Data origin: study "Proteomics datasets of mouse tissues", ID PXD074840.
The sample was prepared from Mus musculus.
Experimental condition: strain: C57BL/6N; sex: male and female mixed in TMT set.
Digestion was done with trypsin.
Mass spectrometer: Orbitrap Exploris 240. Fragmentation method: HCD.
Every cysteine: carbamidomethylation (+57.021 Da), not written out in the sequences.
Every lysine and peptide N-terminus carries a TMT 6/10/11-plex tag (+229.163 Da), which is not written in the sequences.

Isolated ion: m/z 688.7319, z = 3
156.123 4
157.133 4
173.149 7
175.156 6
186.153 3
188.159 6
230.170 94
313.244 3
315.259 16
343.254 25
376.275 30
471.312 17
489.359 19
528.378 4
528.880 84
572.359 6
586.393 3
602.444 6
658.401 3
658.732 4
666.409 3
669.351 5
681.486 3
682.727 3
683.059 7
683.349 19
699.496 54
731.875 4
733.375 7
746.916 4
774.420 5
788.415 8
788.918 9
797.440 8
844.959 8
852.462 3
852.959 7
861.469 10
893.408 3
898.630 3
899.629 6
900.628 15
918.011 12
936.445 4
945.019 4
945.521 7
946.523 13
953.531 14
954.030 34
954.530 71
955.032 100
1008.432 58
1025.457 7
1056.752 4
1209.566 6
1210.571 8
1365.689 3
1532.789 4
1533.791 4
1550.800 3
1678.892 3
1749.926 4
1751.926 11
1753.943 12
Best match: no peptide assigned